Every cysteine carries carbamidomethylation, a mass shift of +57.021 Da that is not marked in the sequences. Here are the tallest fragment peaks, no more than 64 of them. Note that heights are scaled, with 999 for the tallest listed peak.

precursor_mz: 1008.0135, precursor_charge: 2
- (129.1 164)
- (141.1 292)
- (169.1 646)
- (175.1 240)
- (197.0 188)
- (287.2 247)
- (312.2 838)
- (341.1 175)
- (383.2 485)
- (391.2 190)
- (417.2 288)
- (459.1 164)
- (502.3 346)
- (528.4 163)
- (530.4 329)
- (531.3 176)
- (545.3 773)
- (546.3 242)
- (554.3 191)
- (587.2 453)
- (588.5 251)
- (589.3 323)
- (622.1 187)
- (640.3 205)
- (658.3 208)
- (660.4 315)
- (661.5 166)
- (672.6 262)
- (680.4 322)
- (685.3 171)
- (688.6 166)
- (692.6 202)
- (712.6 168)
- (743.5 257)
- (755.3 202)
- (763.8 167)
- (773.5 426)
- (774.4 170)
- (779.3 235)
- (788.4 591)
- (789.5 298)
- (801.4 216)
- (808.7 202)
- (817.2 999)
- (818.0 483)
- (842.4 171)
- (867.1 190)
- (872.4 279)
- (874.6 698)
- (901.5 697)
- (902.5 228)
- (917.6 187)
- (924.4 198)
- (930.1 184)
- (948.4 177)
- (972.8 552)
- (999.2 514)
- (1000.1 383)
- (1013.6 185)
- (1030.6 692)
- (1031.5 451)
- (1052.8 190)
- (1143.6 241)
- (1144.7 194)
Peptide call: APVDFGADVIELQDKQNR (99%)
Cleavages seen: 16 of 17 | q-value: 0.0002 | Stretches of unproven order: Q16-N17
Fragment matches: y14²⁺ (817.2), y4 (545.3), y15²⁺ (874.6), y7 (901.5), y8 (1030.6), b2 (169.1), y6 (788.4), y17²⁺ (972.8), p-H2O²⁺ (999.2), b4 (383.2), b6 (587.2), y8 13C (1031.5), b8 (773.5), a5 (502.3), b5 (530.4), y5 (660.4), y6 13C (789.5), a2 (141.1), y3 (417.2), b9 (872.4), y13²⁺ (743.5), y4 13C (546.3), y9 (1143.6), y1 (175.1), y7 13C (902.5), b7 (658.3), b7-H2O (640.3), b8-H2O (755.3), y9 13C (1144.7), y10²⁺ (622.1), y8-NH3 (1013.6), b8 13C (774.4), y5 13C (661.5)

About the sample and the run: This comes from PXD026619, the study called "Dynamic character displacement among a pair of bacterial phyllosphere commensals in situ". Species listed for the study: Rhizobium sp. Leaf68 and Sphingomonas sp. Leaf257. The digestion used trypsin. Acquisition details: instrument Orbitrap Fusion, fragmentation HCD. The fragment scans are low resolution (about ±0.5 m/z).